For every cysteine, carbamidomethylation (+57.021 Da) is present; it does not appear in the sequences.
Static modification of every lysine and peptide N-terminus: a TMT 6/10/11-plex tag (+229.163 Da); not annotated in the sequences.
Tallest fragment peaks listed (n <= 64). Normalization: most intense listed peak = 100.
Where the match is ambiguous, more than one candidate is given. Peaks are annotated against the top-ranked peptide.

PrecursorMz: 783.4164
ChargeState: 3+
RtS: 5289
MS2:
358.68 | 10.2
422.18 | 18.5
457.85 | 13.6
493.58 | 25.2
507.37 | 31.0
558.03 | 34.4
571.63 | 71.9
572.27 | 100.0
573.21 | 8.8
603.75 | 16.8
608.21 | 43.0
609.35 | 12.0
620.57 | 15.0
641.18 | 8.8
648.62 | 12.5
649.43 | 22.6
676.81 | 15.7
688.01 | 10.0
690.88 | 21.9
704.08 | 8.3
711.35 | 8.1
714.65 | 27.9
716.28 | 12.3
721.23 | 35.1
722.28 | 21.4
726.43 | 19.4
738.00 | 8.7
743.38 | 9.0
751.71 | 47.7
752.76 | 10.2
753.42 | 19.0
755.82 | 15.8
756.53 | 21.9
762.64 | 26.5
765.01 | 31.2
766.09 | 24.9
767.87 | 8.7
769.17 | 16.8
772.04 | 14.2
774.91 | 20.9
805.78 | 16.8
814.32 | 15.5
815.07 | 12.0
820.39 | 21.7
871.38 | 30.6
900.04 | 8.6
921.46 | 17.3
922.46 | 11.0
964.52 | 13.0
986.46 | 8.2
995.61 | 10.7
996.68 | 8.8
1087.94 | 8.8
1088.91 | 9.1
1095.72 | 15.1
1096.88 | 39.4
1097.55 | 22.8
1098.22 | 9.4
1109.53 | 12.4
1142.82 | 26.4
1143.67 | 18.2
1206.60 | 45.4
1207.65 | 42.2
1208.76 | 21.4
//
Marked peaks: 422.18 [y3]; 608.21 [y5]; 721.23 [y6]; 820.39 [y7]; 921.46 [y8]; 1109.53 [y10]; 1206.60 [y11]; 603.75 [y11^2+]; 457.85 [b4^2+]; 507.37 [b5^2+]; 1142.82 [b6]; 572.27 [b6^2+]; 620.57 [b7^2+]; 714.65 [b9^2+]; 765.01 [b10^2+]; 871.38 [b12^2+]; 964.52 [b14^2+]; 995.61 [y16^2+ or b5-18]; 609.35 [y5 isotope]; 722.28 [y6 isotope]; 922.46 [y8 isotope]; 1143.67 [b6 isotope]; 1207.65 [y11 isotope]
Likeliest peptide: EKPTVQ[Deamidated]PGMTVLGESCR
ID confidence: 98%
Modifications: deamidation on Q6
Chemical formula: C94[13C]8H172N24[15N]2O32S2
Backbone bonds with an ion: 9 of 16
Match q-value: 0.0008
Precursor neutral mass: 2347.227 Da
Stretches of unproven order: E1-T4, G8-M9, G13-E14, S15-R17

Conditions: Species: Paratrimastix pyriformis. Recorded for this sample: material: cells; tmt channels: differential centrifugation subcellular fractions (LOPIT). The peptides come from proteins digested with trypsin. Note that the data were acquired on Orbitrap Fusion with CID fragmentation. The fragment scans are low resolution (about ±0.5 m/z).